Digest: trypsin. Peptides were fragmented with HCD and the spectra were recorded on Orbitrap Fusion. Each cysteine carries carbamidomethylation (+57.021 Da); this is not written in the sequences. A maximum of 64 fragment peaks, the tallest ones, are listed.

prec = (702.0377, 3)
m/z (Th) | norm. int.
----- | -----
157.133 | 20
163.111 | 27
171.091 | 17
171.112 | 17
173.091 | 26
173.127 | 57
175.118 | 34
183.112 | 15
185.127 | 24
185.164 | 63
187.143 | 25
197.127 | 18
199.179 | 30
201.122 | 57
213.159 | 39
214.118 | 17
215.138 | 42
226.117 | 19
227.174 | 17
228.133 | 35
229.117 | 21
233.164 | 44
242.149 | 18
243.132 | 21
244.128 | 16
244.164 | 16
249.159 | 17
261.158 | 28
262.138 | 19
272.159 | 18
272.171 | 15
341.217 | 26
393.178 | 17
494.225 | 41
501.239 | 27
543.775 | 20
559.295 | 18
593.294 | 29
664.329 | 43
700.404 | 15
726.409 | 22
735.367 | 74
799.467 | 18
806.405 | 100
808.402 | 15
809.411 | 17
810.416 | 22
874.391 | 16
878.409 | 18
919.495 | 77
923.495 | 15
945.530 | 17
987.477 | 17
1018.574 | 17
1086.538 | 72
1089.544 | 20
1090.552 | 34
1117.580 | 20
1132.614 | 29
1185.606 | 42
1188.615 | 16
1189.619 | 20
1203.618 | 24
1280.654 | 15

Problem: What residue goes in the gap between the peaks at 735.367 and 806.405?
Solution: The gap comes to 71.038. The residue that fits is alanine (A), residue mass 71.037.

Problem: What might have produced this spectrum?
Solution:
1. VLDKPFVGDDVLAAAVTMDK 99%

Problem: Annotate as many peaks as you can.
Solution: 262.138: y2; 393.178: y3; 494.225: y4; 593.294: y5; 664.329: y6; 735.367: y7; 806.405: y8; 919.495: y9; 213.159: b2; 700.404: b6; 799.467: b7; 1086.538: b10; 543.775: b10++; 1185.606: b11; 244.128: y2-H2O; 185.164: a2; 214.118: internal AAA; 242.149: internal AAV; 272.159: internal AVT

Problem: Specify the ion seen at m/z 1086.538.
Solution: The peak at m/z 1086.538 is b10: the first 10 residues (VLDKPFVGDD), charge 1+.

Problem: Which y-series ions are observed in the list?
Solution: y2, y3, y4, y5, y6, y7, y8 and y9.

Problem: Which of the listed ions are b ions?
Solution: b2, b6, b7, b10 and b11.

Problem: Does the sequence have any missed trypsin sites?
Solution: Missed cleavages: none.